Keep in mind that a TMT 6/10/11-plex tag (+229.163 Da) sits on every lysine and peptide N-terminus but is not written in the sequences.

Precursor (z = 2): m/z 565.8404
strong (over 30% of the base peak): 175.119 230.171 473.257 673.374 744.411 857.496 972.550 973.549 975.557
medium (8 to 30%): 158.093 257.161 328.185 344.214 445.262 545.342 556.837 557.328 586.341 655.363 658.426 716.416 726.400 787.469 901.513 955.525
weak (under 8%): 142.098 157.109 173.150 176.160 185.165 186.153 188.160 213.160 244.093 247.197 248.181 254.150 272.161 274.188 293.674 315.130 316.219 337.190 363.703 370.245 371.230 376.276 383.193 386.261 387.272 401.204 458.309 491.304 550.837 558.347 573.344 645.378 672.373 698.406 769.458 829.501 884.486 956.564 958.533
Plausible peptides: {"NEISAIVR": "firm"}
Mods: only the fixed ones; Formula: C46[13C]4H88N13[15N]O15; Precursor mass error: +0.4 ppm; Backbone bonds with an ion: 7 of 7; Organism: Drosophila melanogaster; Precursor neutral mass: 1129.666 Da
Fragment matches: 744.411: b5, 175.119: y1, 857.496: b6, 673.374: b4, 473.257: b2, 230.171: cleaved tag, 658.426: y6, 257.161: y2-NH3, 586.341: b3, 655.363: b4-H2O, 344.214: b1, 726.400: b5-H2O, 787.469: y7, 557.328: precursor-NH3++, 545.342: y5, 716.416: a5, 445.262: a2, 158.093: y1-NH3, 556.837: precursor-H2O++, 829.501: a6, 274.188: y2, 956.564: b7, 316.219: a1, 458.309: y4, 272.161: internal ISA, 185.165: internal IV-CO, 370.245: y3-NH3, 558.347: a3, 213.160: internal IV, 387.272: y3, 769.458: y7-H2O, 645.378: a4, 157.109: y1-H2O, 254.150: internal ISA-H2O, 371.230: internal SAIV, 401.204: internal EISA

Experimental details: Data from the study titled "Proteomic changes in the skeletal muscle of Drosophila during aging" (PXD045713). Species of origin: Drosophila melanogaster. Sample conditions: run type: fraction series; strain: w1118; material: thorax (skeletal muscle), male; mixed conditions: age 1 week and 8 weeks; fraction: 14. The enzyme used for digestion was trypsin. Spectra were recorded on Orbitrap Fusion using HCD fragmentation.